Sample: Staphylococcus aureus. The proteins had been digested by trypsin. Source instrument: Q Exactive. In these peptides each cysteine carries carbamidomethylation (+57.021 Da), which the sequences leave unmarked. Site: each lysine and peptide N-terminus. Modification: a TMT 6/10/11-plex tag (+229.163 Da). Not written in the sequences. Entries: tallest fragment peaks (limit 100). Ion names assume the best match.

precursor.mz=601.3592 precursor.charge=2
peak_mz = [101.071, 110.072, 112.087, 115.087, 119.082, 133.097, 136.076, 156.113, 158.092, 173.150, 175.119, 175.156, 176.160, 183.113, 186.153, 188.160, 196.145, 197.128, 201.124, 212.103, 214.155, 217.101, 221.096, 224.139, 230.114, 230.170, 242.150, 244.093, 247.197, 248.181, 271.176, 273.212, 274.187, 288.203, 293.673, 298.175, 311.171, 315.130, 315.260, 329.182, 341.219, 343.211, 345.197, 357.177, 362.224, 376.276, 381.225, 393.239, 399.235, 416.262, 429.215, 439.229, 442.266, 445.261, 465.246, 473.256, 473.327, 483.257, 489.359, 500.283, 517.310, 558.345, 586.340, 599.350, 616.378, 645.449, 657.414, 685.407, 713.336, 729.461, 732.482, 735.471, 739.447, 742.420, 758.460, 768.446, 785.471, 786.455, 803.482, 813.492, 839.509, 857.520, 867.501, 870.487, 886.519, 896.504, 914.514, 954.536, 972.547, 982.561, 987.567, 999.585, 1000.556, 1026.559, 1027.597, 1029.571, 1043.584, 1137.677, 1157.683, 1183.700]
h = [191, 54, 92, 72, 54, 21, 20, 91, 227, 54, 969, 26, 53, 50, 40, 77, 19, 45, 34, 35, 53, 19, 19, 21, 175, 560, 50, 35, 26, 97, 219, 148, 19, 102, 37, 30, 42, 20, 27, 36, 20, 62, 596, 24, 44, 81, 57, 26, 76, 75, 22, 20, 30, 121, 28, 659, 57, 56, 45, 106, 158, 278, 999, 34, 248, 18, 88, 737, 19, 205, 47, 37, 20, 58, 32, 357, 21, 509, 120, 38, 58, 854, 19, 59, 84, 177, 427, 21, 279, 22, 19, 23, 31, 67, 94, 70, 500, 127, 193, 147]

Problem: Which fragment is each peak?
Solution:
175.119 y(1)+
288.203 y(2)+
416.262 y(3)+
517.310 y(4)+
616.378 y(5)+
729.461 y(6)+
857.520 y(7)+
345.197 b(1)+
473.256 b(2)+
586.340 b(3)+
685.407 b(4)+
786.455 b(5)+
914.514 b(6)+
1027.597 b(7)+
158.092 y(1)-NH3+
271.176 y(2)-NH3+
399.235 y(3)-NH3+
500.283 y(4)-NH3+
599.350 y(5)-NH3+
839.509 y(7)-H2O+
768.446 b(5)-H2O+
896.504 b(6)-H2O+
445.261 a(2)+
558.345 a(3)+
657.414 a(4)+
758.460 a(5)+
886.519 a(6)+
183.113 int(VT-H2O)
201.124 int(VT)
212.103 int(TQ-H2O)
214.155 int(QI-CO)
230.114 int(TQ)
242.150 int(QI)
311.171 int(VTQ-H2O)
329.182 int(VTQ)
341.219 int(QIV)
442.266 int(QIVT)
101.071 Imm-Q
112.087 Imm-R-NH3
230.170 whole tag

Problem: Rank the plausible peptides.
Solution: DQIVTQIR
P(correct): 99%

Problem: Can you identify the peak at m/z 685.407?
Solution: m/z: 685.407 | Ion: b(4)+ | Description: the first 4 residues (DQIV), charge 1+

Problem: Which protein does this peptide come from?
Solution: NAD(P)/FAD-dependent oxidoreductase (G0004_08445, A0A6B3IPP6), residues 488 to 495 (shared; other genes: 11).

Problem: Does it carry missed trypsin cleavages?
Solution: Missed sites: 0.